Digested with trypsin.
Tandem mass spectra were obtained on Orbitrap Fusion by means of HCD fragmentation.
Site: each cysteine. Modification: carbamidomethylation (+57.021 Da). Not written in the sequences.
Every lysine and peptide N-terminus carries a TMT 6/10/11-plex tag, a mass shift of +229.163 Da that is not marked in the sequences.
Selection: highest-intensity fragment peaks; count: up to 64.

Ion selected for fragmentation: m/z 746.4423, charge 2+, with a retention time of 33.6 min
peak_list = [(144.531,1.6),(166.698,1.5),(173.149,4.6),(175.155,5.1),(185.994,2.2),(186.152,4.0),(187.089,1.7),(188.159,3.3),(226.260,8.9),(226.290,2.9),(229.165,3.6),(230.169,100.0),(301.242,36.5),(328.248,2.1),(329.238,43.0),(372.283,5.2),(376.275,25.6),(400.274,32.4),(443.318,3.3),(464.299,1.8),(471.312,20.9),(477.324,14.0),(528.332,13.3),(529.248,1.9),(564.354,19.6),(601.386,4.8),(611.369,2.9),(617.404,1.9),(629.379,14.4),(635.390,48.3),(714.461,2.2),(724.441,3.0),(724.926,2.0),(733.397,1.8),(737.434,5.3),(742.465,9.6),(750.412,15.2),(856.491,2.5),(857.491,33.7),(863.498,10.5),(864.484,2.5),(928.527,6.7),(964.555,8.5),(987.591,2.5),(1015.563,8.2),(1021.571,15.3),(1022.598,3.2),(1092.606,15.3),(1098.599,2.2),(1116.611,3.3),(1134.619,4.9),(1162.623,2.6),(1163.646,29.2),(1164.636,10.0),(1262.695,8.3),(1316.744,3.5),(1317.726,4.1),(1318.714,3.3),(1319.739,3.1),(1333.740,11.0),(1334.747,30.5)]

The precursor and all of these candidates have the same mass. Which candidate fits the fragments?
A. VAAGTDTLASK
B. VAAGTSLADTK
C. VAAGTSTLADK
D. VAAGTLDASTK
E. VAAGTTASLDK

Option D. Matching the b and y ions to the spectrum gives 12 for A, 14 for B, 12 for C, 20 for D and 12 for E.

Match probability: 99%
Assigned peaks:
230.169: intact tag
301.242: a1
329.238: b1
372.283: a2
376.275: y1
400.274: b2
443.318: a3
471.312: b3
477.324: y2
528.332: b4
564.354: y3
601.386: a5
611.369: b5-H2O
629.379: b5
635.390: y4
733.397: y5-NH3
737.434: prec-H2O++
742.465: b6
750.412: y5
857.491: b7
863.498: y6
928.527: b8
964.555: y7
1015.563: b9
1021.571: y8
1092.606: y9
1098.599: b10-H2O
1116.611: b10
1163.646: y10